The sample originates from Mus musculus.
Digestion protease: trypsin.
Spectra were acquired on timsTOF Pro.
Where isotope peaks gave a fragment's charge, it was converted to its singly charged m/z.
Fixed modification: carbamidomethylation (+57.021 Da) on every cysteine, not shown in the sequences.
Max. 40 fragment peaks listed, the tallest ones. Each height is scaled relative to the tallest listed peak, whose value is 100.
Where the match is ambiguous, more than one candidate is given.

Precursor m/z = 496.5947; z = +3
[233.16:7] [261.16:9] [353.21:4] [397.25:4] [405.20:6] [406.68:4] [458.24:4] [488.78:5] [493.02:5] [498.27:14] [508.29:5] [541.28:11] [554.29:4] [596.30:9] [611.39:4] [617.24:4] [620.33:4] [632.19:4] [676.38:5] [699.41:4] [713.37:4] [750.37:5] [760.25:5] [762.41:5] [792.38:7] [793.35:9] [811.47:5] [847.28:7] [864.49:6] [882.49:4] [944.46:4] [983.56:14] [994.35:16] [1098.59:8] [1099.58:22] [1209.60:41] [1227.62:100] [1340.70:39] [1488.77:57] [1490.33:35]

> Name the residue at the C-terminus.
Lysine, i.e. K.

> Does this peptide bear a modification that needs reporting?
Yes, it carries hydroxyisobutyrylation on K9.

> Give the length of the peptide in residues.
It contains 12 residues.

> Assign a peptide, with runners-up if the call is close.
  FIEDTAAEK(+86.04)LHK (90%)

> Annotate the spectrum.
397.25 → y3 +LHK
611.39 → y4 +K(+86.04)
811.47 → y6 +AE
882.49 → y7 +A
983.56 → y8 +T
1098.59 → y9 +D
1227.62 → y10 +E
1340.70 → y11 +I
261.16 → b2 +FI
864.49 → y7-H2O
541.28 → y9-NH3++
1209.60 → y10-H2O
233.16 → a2

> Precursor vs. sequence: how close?
Using the theoretical m/z of 496.5962, one obtains an error of -3.0 ppm.

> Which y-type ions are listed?
y3, y4, y6, y7, y8, y9, y10 and y11.

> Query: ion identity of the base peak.
The m/z 1227.62 peak is y10, meaning the last 10 residues (EDTAAEKLHK), charge 1+.

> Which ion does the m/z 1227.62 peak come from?
What appears at m/z 1227.62 is y10, namely the last 10 residues (EDTAAEKLHK), charge 1+.